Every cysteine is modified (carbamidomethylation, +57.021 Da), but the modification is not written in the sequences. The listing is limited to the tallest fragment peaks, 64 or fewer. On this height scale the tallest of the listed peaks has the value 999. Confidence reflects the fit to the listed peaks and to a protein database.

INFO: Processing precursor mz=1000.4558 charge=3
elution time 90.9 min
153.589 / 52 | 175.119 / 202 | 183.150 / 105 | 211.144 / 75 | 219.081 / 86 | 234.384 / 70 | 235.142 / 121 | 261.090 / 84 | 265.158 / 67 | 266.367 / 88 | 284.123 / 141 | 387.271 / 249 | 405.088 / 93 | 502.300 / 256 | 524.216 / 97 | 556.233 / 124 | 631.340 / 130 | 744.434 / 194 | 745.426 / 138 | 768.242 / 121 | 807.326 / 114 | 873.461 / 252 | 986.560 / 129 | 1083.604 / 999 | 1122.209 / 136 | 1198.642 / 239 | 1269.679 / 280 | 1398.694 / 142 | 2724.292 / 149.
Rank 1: YVTCPADGSQLYDMEADPLELEDLVR
Reliability: secure
Modifications: only the fixed ones; Theoretical neutral mass: 2998.3576 Da; Mass error: -4.0 ppm; Matched intensity: 80%; Backbone bonds with an ion: 13 of 25; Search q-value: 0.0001; Protein: Choline-sulfatase (MMYC01_200246, A0A175WI42); Residues: 697-722; Protein's organism: Madurella mycetomatis
Peak assignments:
153.589 / 52 "unknown" | 175.119 / 202 "y1" | 183.150 / 105 "internal PL-CO" | 211.144 / 75 "internal PL" | 219.081 / 86 "unknown" | 234.384 / 70 "unknown" | 235.142 / 121 "a2" | 261.090 / 84 "internal ME" | 265.158 / 67 "unknown" | 266.367 / 88 "unknown" | 284.123 / 141 "internal PAD" | 387.271 / 249 "y3" | 405.088 / 93 "unknown" | 502.300 / 256 "y4" | 524.216 / 97 "b4" | 556.233 / 124 "internal PADGSQ" | 631.340 / 130 "y5" | 744.434 / 194 "y6" | 745.426 / 138 "unknown" | 768.242 / 121 "unknown" | 807.326 / 114 "b7" | 873.461 / 252 "y7" | 986.560 / 129 "y8" | 1083.604 / 999 "y9" | 1122.209 / 136 "unknown" | 1198.642 / 239 "y10" | 1269.679 / 280 "y11" | 1398.694 / 142 "y12" | 2724.292 / 149 "unknown".

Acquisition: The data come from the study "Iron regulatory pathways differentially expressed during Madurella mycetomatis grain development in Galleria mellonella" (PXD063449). Biological source: Madurella mycetomatis. Conditions of this sample: strain: MM55; material: mycelia; treatment: iron limitation; time: 7 days; medium: iron-deplete yeast nitrogen base with glucose and glutamine, pH 6.5; extract: SDS lysate, FASP tryptic digest. Proteins were cut into peptides with trypsin. Spectra from Q Exactive, fragmentation method HCD.